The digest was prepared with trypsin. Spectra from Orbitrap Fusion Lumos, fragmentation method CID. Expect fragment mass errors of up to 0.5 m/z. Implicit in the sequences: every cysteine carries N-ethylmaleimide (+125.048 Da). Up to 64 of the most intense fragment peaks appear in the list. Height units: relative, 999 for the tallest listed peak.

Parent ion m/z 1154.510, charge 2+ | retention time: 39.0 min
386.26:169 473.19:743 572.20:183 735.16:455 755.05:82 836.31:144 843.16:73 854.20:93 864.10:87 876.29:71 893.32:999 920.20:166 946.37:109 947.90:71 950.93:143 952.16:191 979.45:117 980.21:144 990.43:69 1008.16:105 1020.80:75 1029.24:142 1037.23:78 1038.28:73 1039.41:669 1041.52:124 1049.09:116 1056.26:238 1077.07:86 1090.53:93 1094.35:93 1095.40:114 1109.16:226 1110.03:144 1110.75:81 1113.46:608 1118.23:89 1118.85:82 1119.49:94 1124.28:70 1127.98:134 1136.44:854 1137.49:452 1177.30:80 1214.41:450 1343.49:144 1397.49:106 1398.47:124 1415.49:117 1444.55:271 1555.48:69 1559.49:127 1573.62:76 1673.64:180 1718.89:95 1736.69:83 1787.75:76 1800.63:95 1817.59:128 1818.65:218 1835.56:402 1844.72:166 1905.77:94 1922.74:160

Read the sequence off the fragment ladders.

Neutral precursor mass: 2307.005 Da, from m/z 1154.510 at charge 2+.

y series, reading in from the C-terminus, initial value water plus a proton (19.018):
y 386.26: +367.24 = a stretch that the mass alone does not identify
y 473.19: +86.93 = S
y 572.20: +99.01 = V
y 735.16: +162.96 = Y
y 836.31: +101.15 = T
y 893.32: +57.01 = G
y 1056.26: +162.94 = Y
y 1113.46: +57.20 = G
y 1214.41: +100.95 = T
y 1343.49: +129.08 = E
y 1444.55: +101.06 = T
y 1559.49: +114.94 = D
y 1673.64: +114.15 = N
y 1787.75: +114.11 = N
y 1844.72: +56.97 = G
From the last y ion up to MH+: 463.29 = a stretch that the mass alone does not identify

b ladder as read from the N-terminus, with a proton (1.007) as the base:
b 864.10: +863.09 = a stretch that the mass alone does not identify
b 1094.35: +230.25 = a gap that may be D + D, or E + T, or M + V (this step gives no order)
b 1415.49: +321.14 = a stretch that the mass alone does not identify
b 1573.62: +158.13 = a gap that may be A + S, or G + T (this step gives no order)
b 1736.69: +163.07 = Y
b 1835.56: +98.87 = V
b 1922.74: +87.18 = S
Between the last b ion and the whole peptide (MH+ - H2O): 367.26 = a stretch that the mass alone does not identify

These singly charged ions give only part of the sequence: [463.29 Da]GNNDTETGYGTYVS[367.24 Da].

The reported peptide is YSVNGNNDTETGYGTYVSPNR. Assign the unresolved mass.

YSVN accounts for the 463.29 gap (calc. 463.207).
PNR accounts for the 367.24 gap (calc. 367.197).
Calculated mass 2307.004 Da; observed 2307.005 Da.

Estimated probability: 99%
Ion assignments: 893.32: y8 | 473.19: y4 | 1039.41: y9-NH3 | 1113.46: y10 | 735.16: y6 | 1214.41: y11 | 1835.56: b17 | 1444.55: y13 | 1056.26: y9 | 1818.65: b17-NH3 | 572.20: y5 | 1673.64: y15 | 386.26: y3 | 1844.72: y17 | 1922.74: b18 | 1343.49: y12 | 836.31: y7 | 1817.59: b17-H2O | 1559.49: y14 | 1398.47: b13-NH3 | 1415.49: b13 | 1095.40: y10-H2O | 1397.49: b13-H2O | 1094.35: b10 | 864.10: b8 | 1736.69: b16 | 1177.30: b11-H2O | 1573.62: b15 | 1787.75: y16 | 876.29: y8-NH3 | 1555.48: b15-H2O